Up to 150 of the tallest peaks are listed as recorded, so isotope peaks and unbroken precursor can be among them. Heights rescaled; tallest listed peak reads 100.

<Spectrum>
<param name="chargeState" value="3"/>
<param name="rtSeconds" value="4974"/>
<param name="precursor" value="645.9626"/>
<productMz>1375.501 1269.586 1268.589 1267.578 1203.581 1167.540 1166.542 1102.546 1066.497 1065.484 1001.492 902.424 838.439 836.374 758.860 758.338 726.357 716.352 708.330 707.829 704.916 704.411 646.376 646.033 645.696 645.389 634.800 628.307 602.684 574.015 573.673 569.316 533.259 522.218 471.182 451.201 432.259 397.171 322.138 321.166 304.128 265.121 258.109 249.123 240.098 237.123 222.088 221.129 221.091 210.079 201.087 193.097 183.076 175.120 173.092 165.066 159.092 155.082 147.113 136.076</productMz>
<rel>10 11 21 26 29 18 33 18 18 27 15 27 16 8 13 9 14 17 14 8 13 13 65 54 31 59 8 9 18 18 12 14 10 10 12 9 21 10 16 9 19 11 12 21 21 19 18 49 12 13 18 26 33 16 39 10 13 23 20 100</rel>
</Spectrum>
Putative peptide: (ac)-ASGYTFTTYWM(ox)HWVK, probability 85%
Modifications: acetylation on the N-terminus and oxidation on M11; Theoretical neutral mass: 1934.8662 Da; Intensity explained: 57%; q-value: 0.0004; Precursor neutral mass: 1934.866 Da; Order not shown by the fragments: A1-S2, Y4-T5, W13-V14
Interpreted peaks:
136.076 → imm(Y)
221.129 → internal TF-CO
173.092 → a_2+
1166.542 → y_8+
183.076 → b_2-H2O+
902.424 → y_6+
1065.484 → y_7+
193.097 → internal GY-CO
1267.578 → y_9+
240.098 → b_3-H2O+
432.259 → y_3+
249.123 → internal TF
1268.589 → y_9+ 13C
147.113 → y_1+
304.128 → internal GYT-H2O
201.087 → b_2+
1167.540 → y_8+ 13C
1102.546 → y_8-CH4SO+
716.352 → y_5+
838.439 → y_6-CH4SO+
322.138 → internal GYT
1001.492 → y_7-CH4SO+
569.316 → y_4+
708.330 → y_10++ 13C
159.092 → imm(W)
258.109 → b_3+
221.091 → internal GY
471.182 → internal WM(ox)H
1269.586 → y_9+ 13C2
522.218 → b_5+
533.259 → y_7++
707.829 → y_10++

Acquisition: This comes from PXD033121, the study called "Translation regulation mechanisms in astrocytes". Species sampled: Mus musculus. The protease here was trypsin. Note that the data were acquired on Q Exactive HF with HCD fragmentation.